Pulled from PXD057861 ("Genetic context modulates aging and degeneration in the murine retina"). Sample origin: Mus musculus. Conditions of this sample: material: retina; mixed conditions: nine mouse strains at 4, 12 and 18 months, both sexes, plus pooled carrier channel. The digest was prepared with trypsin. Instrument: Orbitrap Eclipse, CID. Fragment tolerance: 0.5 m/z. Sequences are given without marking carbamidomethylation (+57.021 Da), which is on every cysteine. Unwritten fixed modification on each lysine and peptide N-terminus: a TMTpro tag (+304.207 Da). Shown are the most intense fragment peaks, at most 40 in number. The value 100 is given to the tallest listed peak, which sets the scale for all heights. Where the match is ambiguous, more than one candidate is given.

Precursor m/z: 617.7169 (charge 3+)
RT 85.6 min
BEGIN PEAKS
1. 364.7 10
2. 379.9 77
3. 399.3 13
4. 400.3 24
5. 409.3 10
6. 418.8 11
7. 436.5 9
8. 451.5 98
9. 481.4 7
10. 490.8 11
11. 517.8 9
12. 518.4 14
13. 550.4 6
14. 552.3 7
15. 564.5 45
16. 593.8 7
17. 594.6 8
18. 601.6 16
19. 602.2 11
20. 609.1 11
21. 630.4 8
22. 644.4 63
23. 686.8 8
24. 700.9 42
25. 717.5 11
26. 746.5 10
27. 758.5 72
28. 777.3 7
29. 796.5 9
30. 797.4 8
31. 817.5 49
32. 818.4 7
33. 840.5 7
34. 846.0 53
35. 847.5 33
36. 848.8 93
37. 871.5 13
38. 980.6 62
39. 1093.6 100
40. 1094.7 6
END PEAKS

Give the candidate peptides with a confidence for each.
LGLGTAYIHGIK, 0.99

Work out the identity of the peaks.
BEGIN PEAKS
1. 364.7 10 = n/a
2. 379.9 77 = y4^2+
3. 399.3 13 = n/a
4. 400.3 24 = b6-H2O^2+
5. 409.3 10 = b6^2+
6. 418.8 11 = n/a
7. 436.5 9 = y5^2+
8. 451.5 98 = y1
9. 481.4 7 = n/a
10. 490.8 11 = b7^2+
11. 517.8 9 = y6^2+
12. 518.4 14 = n/a
13. 550.4 6 = n/a
14. 552.3 7 = n/a
15. 564.5 45 = y2
16. 593.8 7 = n/a
17. 594.6 8 = n/a
18. 601.6 16 = n/a
19. 602.2 11 = n/a
20. 609.1 11 = n/a
21. 630.4 8 = n/a
22. 644.4 63 = b10^2+
23. 686.8 8 = n/a
24. 700.9 42 = b11^2+
25. 717.5 11 = y11^2+
26. 746.5 10 = b5
27. 758.5 72 = y4
28. 777.3 7 = n/a
29. 796.5 9 = n/a
30. 797.4 8 = n/a
31. 817.5 49 = b6
32. 818.4 7 = b6 iso1
33. 840.5 7 = n/a
34. 846.0 53 = n/a
35. 847.5 33 = n/a
36. 848.8 93 = n/a
37. 871.5 13 = y5
38. 980.6 62 = b7
39. 1093.6 100 = b8
40. 1094.7 6 = b8 iso1
END PEAKS

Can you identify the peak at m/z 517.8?
The signal at m/z 517.8 corresponds to y6^2+, namely the last 6 residues (YIHGIK), charge 2+.

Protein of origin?
Dolichol-phosphate mannosyltransferase subunit 1 (Dpm1, O70152), residues 96 to 107.

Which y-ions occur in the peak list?
y1, y2, y4, y5, y6 and y11.

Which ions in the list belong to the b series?
b5, b6, b7, b8, b10 and b11.